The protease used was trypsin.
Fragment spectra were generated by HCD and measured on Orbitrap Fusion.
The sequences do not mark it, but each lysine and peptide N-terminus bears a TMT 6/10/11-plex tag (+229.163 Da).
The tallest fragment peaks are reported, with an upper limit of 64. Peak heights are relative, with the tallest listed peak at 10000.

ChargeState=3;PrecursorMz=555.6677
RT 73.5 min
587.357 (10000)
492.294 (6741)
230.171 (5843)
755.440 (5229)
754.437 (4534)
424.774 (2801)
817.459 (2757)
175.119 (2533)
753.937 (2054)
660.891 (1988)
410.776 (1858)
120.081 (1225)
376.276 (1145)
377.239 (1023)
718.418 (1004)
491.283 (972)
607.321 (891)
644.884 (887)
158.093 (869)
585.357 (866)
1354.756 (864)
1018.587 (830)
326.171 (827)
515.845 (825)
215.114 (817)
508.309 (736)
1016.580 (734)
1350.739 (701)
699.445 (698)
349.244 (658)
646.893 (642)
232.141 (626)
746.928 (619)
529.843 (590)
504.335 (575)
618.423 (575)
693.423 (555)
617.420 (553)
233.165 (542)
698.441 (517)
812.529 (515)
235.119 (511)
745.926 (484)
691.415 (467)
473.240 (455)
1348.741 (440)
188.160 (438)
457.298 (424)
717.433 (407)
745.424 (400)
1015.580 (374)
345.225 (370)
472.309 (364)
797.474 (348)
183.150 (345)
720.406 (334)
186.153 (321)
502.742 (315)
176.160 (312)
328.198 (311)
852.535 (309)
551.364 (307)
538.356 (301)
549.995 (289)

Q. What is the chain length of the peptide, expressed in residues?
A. Peptide length = 10 residues.

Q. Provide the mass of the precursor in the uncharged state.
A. 1663.981 Da, i.e. (m/z − 1.00728) × 3.

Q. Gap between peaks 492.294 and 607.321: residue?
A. That is a gap of 115.027, so it matches aspartate (D) (residue mass 115.027).

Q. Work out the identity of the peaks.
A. y1 = 175.119 | y2 = 232.141 | y3 = 345.225 | y4 = 492.294 | y5 = 607.321 | y6 = 720.406 | y7 = 817.459 | y9++ = 644.884 | b1 = 377.239 | b2 = 491.283 | b3++ = 424.774 | b5++ = 529.843 | b6++ = 587.357 | b7++ = 660.891 | b8++ = 717.433 | y1-NH3 = 158.093 | y2-NH3 = 215.114 | y3-NH3 = 328.198 | a1 = 349.244 | precursor-NH3+++ = 549.995 | int(PID) = 326.171 | int(NK) = 472.309 | int(PIDF) = 473.240 | Imm-F = 120.081 | cleaved tag = 230.171

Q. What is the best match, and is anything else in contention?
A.
1) FNKPIDFIGR | almost certain

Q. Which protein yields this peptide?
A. RE39339p (Pdpr, Q8MQN6), residues 778 to 787.

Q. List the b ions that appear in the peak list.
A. b1, b2, b3, b5, b6, b7 and b8.

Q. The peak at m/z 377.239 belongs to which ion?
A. The peak at m/z 377.239 is assigned to b1, which represents the first residue (F), charge 1+.